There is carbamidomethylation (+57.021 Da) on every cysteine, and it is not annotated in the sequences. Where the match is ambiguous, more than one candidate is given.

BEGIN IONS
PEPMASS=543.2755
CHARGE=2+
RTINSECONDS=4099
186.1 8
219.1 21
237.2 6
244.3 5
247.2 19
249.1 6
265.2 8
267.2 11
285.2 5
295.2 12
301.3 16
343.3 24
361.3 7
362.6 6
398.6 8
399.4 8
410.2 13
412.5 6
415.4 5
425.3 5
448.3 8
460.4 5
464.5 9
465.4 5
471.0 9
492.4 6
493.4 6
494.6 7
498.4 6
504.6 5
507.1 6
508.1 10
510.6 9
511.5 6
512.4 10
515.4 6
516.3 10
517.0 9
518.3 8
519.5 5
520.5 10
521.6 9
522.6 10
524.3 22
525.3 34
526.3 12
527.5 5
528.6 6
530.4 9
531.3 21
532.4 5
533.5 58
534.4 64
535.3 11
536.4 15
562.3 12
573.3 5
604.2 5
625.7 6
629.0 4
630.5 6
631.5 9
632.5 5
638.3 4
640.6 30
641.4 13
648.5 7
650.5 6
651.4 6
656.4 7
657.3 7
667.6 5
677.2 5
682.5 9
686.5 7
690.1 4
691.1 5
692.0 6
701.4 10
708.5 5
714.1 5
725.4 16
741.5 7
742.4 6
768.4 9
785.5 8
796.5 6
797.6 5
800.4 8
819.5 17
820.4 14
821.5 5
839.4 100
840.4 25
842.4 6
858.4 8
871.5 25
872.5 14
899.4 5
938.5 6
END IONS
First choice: FVNYNFPGK
Match confidence: high
Calculated monoisotopic mass: 1084.5342 Da; Cleavages seen: 6 of 8; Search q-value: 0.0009; Observed mass: 1084.536 Da
Assignments: 186.1 = y2-H2O | 219.1 = a2 | 247.2 = b2 | 301.3 = y3 | 343.3 = b3-H2O | 361.3 = b3 | 448.3 = y4 | 524.3 = b4 | 534.4 = p-H2O++ | 562.3 = y5 | 638.3 = b5 | 725.4 = y6 | 768.4 = b6-NH3 | 785.5 = b6 | 839.4 = y7 | 840.4 = y7 M+1 | 938.5 = y8

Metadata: Sample organism: Magallana gigas. Sample conditions: material: gill mitochondria; extract: phosphoprotein-enriched mitochondrial proteins. Proteins were cut into peptides with trypsin. Fragmentation was done with CID. MS2 resolution: low (0.5 m/z tolerance).